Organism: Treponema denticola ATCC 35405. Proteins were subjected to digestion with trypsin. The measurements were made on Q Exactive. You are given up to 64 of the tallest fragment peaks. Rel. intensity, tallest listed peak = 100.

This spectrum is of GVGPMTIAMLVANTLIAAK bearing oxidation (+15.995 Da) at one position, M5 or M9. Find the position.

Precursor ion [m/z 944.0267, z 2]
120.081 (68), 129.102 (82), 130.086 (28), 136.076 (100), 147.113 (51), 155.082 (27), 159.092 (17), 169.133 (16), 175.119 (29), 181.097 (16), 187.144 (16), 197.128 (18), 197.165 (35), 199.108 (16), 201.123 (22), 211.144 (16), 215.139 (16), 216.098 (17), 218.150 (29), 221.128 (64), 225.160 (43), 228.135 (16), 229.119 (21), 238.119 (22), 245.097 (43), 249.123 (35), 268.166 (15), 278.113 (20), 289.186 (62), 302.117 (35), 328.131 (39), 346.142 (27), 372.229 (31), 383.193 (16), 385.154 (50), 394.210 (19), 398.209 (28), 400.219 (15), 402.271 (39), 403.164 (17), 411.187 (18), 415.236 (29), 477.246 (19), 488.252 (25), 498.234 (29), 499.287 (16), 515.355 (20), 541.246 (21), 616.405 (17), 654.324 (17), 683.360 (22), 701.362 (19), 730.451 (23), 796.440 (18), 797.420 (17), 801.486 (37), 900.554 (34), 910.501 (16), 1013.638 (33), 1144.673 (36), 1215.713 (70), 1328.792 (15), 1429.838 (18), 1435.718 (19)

Site assignment: M5 (GVGPM(ox)TIAMLVANTLIAAK). When tested against y(11) at 1144.673, y(12) at 1215.713 and y(14) at 1429.838, the placement at M5 holds and the placement at M9 does not.

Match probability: 99%
Explained peaks: 129.102: a(2), 130.086: y(1)-NH3, 147.113: y(1), 201.123: y(2)-NH3, 218.150: y(2), 289.186: y(3), 302.117: internal GPM(ox), 328.131: internal PM(ox)T-H2O, 346.142: internal PM(ox)T, 394.210: b(5)-CH4SO, 400.219: internal ANTL, 402.271: y(4), 403.164: internal GPM(ox)T, 415.236: internal AMLV, 515.355: y(5), 541.246: b(6)-H2O, 616.405: y(6), 654.324: b(7)-H2O, 730.451: y(7), 801.486: y(8), 900.554: y(9), 1013.638: y(10), 1144.673: y(11), 1215.713: y(12), 1328.792: y(13), 1429.838: y(14)